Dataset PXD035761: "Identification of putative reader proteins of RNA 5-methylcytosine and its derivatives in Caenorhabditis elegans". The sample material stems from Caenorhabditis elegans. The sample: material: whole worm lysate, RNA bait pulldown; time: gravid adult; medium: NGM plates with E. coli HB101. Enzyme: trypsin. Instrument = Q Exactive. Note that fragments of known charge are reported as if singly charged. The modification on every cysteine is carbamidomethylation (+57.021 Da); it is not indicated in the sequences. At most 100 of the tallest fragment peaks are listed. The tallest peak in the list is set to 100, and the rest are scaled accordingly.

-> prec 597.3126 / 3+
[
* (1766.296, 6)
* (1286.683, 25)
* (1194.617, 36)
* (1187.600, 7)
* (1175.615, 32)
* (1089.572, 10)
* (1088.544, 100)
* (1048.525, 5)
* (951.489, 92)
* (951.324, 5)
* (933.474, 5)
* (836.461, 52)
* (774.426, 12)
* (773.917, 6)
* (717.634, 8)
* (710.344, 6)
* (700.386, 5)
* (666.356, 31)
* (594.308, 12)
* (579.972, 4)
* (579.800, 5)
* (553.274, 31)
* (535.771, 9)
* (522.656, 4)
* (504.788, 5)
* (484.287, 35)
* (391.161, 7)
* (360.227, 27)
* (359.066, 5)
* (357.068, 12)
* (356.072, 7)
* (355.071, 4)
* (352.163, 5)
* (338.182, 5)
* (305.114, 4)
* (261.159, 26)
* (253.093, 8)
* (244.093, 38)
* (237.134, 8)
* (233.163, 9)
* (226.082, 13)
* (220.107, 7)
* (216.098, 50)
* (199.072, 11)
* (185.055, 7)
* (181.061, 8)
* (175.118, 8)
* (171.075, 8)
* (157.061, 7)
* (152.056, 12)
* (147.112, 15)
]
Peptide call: NEFLVVHN(+0.98)GIITNYR
Confidence in the match: 99%
Molecular formula: C81H124N22O24 | Calculated mass: 1788.9159 Da | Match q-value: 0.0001 | Measured neutral mass: 1788.916 Da | Stretches of unproven order: N1-E2, G9-I10, T12-N13
Explained peaks:
mz,ion
1088.54,y9
951.49,y8
836.46,y7
216.10,a2
244.09,b2
666.36,y5
553.27,y4
360.23,int FLV
261.16,int FL
1286.68,y11
226.08,b2-H2O
594.31,y10++
535.77,y9-H2O++
233.16,int FL-CO
175.12,y1
237.13,int VH
253.09,int HN(+0.98)
1187.60,y10
391.16,b3
773.92,y13++
700.39,y12++
352.16,int VHN(+0.98)
933.47,y8-H2O
338.18,y2